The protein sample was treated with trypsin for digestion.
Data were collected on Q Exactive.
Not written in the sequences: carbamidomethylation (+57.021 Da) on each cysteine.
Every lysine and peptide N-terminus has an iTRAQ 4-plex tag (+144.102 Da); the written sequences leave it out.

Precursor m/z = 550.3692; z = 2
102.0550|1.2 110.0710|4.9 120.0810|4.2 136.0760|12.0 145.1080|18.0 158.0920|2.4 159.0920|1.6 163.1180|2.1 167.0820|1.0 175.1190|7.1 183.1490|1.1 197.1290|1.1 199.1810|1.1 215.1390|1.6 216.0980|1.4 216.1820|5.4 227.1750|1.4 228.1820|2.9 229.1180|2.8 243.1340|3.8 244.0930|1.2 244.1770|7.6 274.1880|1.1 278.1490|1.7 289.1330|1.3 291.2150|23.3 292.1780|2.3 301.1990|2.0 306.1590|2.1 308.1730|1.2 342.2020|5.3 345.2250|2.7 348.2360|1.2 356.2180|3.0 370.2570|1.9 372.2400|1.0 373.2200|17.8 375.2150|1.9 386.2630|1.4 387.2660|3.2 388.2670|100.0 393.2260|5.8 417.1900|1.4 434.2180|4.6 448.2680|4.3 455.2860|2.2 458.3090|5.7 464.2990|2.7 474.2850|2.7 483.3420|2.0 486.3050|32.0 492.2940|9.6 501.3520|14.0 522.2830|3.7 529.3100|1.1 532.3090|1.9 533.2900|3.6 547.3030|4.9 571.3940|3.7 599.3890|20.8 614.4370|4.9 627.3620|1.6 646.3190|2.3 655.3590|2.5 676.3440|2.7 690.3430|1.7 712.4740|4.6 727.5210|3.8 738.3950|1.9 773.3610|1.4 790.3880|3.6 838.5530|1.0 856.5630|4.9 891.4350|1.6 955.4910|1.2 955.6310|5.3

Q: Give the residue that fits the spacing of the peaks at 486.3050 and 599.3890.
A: The gap amounts to 113.0840; the matching residue is leucine or isoleucine (L/I) at residue mass 113.0841.

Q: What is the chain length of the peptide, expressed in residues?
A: Its length is 7 residues.

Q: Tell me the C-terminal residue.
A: It is lysine (K).

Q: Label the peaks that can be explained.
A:
- imm(E), 102.0550
- tag ion, 145.1080
- int(LL-CO), 199.1810
- int(EL-CO), 215.1390
- a1, 216.1820
- int(LL), 227.1750
- int(EL), 243.1340
- b1, 244.1770
- y1-NH3, 274.1880
- y1, 291.2150
- a2, 345.2250
- int(ELL), 356.2180
- y2-H2O, 370.2570
- b2, 373.2200
- y2, 388.2670
- a3, 458.3090
- y3-H2O, 483.3420
- b3, 486.3050
- y3, 501.3520
- a4, 571.3940
- b4, 599.3890
- y4, 614.4370
- b5, 712.4740
- y5, 727.5210
- y6-H2O, 838.5530
- y6, 856.5630

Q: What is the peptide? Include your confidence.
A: {"VELLLPK": 0.95}

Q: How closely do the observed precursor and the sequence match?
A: Calculated m/z 550.3701 implies an error of -1.6 ppm.